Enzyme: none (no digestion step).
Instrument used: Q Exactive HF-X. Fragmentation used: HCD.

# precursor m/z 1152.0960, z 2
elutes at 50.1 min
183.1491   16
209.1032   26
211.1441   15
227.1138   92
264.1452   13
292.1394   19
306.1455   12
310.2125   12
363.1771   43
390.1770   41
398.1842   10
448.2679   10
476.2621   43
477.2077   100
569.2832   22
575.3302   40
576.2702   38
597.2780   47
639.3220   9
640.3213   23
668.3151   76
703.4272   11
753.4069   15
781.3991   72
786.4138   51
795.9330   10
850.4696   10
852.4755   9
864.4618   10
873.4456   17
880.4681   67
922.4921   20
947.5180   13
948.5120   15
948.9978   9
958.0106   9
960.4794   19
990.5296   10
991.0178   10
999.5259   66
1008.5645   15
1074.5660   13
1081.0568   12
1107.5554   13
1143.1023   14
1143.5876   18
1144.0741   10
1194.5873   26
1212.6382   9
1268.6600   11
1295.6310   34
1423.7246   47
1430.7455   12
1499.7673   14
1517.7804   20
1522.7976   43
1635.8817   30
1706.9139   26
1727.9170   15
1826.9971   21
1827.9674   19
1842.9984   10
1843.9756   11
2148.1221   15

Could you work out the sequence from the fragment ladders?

Precursor neutral mass is 2302.177 Da (m/z 1152.0960, charge state 2+).

Reading from the C-terminal end, the y series starts at water plus a proton (19.018):
y2 227.1138: +208.0960 = tentatively A + H, order unknown
y3 390.1770: +163.0632 = Y
y4 477.2077: +87.0307 = S
y(n) 786.4138: +309.2061 = a stretch of undetermined residues
y(n) 873.4456: +87.0318 = S
y(n) 960.4794: +87.0338 = S
y(n) 1107.5554: +147.0760 = F
y(n) 1194.5873: +87.0319 = S
y(n) 1295.6310: +101.0437 = T
y(n) 1423.7246: +128.0936 = K
y(n) 1522.7976: +99.0730 = V
y(n) 1635.8817: +113.0841 = L/I
y(n) 1706.9139: +71.0322 = A
y(n) 1843.9756: +137.0617 = H
Spacing between the final y ion and MH+: 459.21 = a stretch of undetermined residues

b series, read from the N-terminus, starting from a proton (1.007):
b(n) 306.1455: +305.1382 = a stretch of undetermined residues
b(n) 597.2780: +291.1325 = tentatively Q + Y, order unknown
b(n) 668.3151: +71.0371 = A
b(n) 781.3991: +113.0840 = L/I
b(n) 880.4681: +99.0690 = V
b(n) 1008.5645: +128.0964 = K
b(n) 1430.7455: +422.1810 = a stretch of undetermined residues
b(n) 1517.7804: +87.0349 = S
b(n) 1727.9170: +210.1366 = tentatively L/I + P, order unknown
b(n) 1826.9971: +99.0801 = V
b(n) 2148.1221: +321.1250 = a stretch of undetermined residues
Remainder from the last b ion to MH+ minus water: 137.05 = H

From b 306.1455, y 1843.9756 and the neutral mass: 154.07 = tentatively G + P, order unknown
From b 2148.1221, y 227.1138 and the neutral mass: 71.04 = A

What the steps support is <305.1382><154.07>HALVKTSFSS<210.1366>VSYAH; they leave the rest open. Read L as L or I.

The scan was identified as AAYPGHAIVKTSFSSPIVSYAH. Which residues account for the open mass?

305.1382 Da is AAY, whose residues add up to 305.138.
154.07 Da is PG, whose residues add up to 154.074.
210.1366 Da is PI, whose residues add up to 210.137.
Whole peptide: calculated 2302.175 Da, measured 2302.177.

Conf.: very high
Ions assigned: 183.1491 [int. PI-CO] | 209.1032 [y2-H2O] | 211.1441 [int. PI] | 227.1138 [y2] | 292.1394 [int. PGH] | 306.1455 [b3] | 310.2125 [int. PIV] | 363.1771 [int. PGHA] | 390.1770 [y3] | 476.2621 [int. PGHAI] | 477.2077 [y4] | 569.2832 [a6] | 575.3302 [int. PGHAIV] | 597.2780 [b6] | 639.3220 [y12-H2O++] | 640.3213 [a7] | 668.3151 [b7] | 753.4069 [a8] | 781.3991 [b8] | 786.4138 [y7] | 852.4755 [a9] | 864.4618 [b17++] | 873.4456 [y8] | 880.4681 [b9] | 922.4921 [y17++] | 948.5120 [b19-H2O++] | 948.9978 [b19-NH3++] | 960.4794 [y9] | 990.5296 [y19-H2O++] | 991.0178 [y19-NH3++] | 999.5259 [y19++] | 1008.5645 [b10] | 1074.5660 [b21++] | 1081.0568 [y20++] | 1107.5554 [y10] | 1143.1023 [p-H2O++] | 1143.5876 [p-NH3++] | 1194.5873 [y11] | 1295.6310 [y12] | 1423.7246 [y13] | 1430.7455 [b14] | 1499.7673 [b15-H2O] | 1517.7804 [b15] | 1522.7976 [y14] | 1635.8817 [y15] | 1706.9139 [y16] | 1727.9170 [b17] | 1826.9971 [b18] | 1843.9756 [y17] | 2148.1221 [b21]